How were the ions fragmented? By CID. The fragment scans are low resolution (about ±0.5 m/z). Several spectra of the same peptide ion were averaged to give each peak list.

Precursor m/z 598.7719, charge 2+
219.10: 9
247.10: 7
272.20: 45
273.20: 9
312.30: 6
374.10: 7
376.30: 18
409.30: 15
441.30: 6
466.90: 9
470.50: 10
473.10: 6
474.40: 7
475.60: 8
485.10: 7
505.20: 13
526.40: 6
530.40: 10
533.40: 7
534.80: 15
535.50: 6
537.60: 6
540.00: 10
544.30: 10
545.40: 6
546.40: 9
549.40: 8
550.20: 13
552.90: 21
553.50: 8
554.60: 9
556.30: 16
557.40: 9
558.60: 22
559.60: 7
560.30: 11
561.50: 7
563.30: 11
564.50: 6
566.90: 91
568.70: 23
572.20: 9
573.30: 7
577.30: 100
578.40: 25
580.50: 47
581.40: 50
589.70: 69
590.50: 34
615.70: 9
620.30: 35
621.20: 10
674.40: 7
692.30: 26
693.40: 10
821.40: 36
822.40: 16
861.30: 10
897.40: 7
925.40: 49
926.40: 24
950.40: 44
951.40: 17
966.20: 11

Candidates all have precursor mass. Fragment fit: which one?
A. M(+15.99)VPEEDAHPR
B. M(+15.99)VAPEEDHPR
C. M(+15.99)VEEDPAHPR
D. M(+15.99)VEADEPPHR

C - M(+15.99)VEEDPAHPR. The counts of b and y ions that match are 7 for A, 7 for B, 12 for C and 7 for D.

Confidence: firm, 99%
Labelled peaks: y2 (272.20) | y3 (409.30) | y5 (577.30) | y6 (692.30) | y7 (821.40) | y8 (950.40) | b2 (247.10) | b3 (376.30) | b4 (505.20) | b5 (620.30) | b8 (925.40) | y5-NH3 (560.30) | y6-H2O (674.40) | a2 (219.10) | a8 (897.40) | p-H2O(2+) (589.70) | y5 13C (578.40) | b5 13C (621.20) | y6 13C (693.40) | y7 13C (822.40) | b8 13C (926.40) | y8 13C (951.40)